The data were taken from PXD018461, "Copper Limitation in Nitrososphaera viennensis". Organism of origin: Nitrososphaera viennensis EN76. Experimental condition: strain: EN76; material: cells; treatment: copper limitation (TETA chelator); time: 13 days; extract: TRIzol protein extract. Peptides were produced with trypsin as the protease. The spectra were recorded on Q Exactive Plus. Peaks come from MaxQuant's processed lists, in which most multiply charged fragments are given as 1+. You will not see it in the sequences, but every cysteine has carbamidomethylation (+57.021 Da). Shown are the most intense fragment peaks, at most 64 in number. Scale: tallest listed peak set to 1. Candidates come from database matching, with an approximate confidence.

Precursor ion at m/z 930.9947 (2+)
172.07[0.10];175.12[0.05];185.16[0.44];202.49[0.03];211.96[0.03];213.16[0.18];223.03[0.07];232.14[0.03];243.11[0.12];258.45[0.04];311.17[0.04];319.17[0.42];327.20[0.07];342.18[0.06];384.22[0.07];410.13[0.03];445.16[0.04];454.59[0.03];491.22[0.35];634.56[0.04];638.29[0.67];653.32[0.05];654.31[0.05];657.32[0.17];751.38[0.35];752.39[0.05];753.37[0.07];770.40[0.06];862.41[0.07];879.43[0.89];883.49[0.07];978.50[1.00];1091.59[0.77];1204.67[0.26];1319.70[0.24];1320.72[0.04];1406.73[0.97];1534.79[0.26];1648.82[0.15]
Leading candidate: VINGASDLLVQIFGDSGR 99%
Modifications: none | Mass error: +0.4 ppm | Explained intensity: 93% | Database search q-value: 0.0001 | Protein: Putative endoribonuclease L-PSP (NVIE_010480, A0A060HIA8) | Protein's organism: Nitrososphaera viennensis | Observed mass: 1859.975 Da
Peak labels: 172.07 internal NG; 175.12 y1; 185.16 a2; 213.16 b2; 232.14 y2; 243.11 internal NGA; 319.17 y3; 327.20 b3; 384.22 b4; 491.22 y5; 638.29 y6; 657.32 b7; 751.38 y7; 752.39 b8-H2O; 753.37 b8-NH3; 770.40 b8; 862.41 y8-NH3; 879.43 y8; 883.49 b9; 978.50 y9; 1091.59 y10; 1204.67 y11; 1319.70 y12; 1406.73 y13; 1534.79 y15; 1648.82 y16